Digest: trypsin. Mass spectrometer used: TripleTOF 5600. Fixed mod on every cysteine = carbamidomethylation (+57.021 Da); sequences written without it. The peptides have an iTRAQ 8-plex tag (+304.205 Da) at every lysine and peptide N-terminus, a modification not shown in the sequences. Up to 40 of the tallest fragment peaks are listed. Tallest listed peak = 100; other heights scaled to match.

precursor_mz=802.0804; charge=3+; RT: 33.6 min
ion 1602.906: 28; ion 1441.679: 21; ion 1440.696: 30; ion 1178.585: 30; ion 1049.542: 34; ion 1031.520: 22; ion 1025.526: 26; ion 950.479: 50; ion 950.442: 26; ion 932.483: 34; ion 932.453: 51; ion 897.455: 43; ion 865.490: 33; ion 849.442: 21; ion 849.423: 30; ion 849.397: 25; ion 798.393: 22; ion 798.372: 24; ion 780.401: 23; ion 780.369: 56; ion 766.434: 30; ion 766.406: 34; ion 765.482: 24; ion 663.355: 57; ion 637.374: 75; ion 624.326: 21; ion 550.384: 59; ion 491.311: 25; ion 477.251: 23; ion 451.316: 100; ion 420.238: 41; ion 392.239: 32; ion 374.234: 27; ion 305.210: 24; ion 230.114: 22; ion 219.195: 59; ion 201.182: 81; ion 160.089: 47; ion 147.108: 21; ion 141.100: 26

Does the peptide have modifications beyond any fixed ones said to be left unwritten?
Negative.

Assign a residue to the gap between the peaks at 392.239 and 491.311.
Between the peaks lies a gap of 99.072, matching valine (V), for which the residue mass is 99.068.

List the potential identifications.
SVGDGETVEFDVVEGEK
Assignment confidence: near certain

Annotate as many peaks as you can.
451.316: y1; 637.374: y3; 766.434: y4; 865.490: y5; 392.239: b1; 491.311: b2; 663.355: b4; 849.423: b6; 950.479: b7; 1049.542: b8; 1178.585: b9; 1440.696: b11; 932.453: b7-H2O; 1031.520: b8-H2O; 305.210: intact tag

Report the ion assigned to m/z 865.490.
Peak at m/z 865.490, assigned y5: the last 5 residues (VEGEK), charge 1+.